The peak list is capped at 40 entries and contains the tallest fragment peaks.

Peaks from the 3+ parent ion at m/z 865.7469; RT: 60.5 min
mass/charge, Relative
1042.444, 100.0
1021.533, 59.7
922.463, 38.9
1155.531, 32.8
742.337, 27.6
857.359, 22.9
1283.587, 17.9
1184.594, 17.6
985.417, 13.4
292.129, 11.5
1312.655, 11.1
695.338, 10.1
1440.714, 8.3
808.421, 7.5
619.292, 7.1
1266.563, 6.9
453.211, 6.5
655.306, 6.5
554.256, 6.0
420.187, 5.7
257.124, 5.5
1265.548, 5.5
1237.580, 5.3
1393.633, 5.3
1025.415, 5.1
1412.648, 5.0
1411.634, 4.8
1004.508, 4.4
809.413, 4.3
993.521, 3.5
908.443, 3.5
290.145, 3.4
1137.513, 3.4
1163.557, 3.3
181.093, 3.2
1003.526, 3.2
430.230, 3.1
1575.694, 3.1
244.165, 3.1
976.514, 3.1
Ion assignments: y2 +DR at 290.145; y3 +Y at 453.211; y4 +T at 554.256; y5 +T at 655.306; y6 +S at 742.337; y7 +D at 857.359; y8 +Q at 985.417; y9 +G at 1042.444; y10 +L at 1155.531; y11 +Q at 1283.587; y12 +Q at 1411.634; b6 at 695.338; b7 +L at 808.421; b8 +N at 922.463; b9 +V at 1021.533; b10 +Y at 1184.594; b11 +Q at 1312.655; b12 +Q at 1440.714; y9-NH3 at 1025.415; y10-H2O at 1137.513; y11-NH3 at 1266.563; y12-H2O at 1393.633; b9-H2O at 1003.526; b9-NH3 at 1004.508; int(QQ) at 257.124; int(YQ) at 292.129; int(YQQ) at 420.187; y12 13C at 1412.648
Best candidate: LEHSLDLNVYQQLGQDSTTYDR
Reliability: near certain
Other possibilities: -
Mods: none
Intensity explained: 90%
Bond coverage: 15 of 21
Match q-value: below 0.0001
Source protein: SCD domain-containing protein (SMACR_03947, A0A8S8ZYE5)
Protein positions: 728-749
Taxon: Sordaria macrospora

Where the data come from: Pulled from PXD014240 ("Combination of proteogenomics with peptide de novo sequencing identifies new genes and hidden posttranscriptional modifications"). Sample organism: Sordaria macrospora. Sample details: strain: R19027 (wild type); genotype: wild type; genome: PRJNA391581; material: mycelium; time: 7 days; medium: BMM liquid medium; method: trypsin digestion, pH 8. The proteins had been digested by trypsin.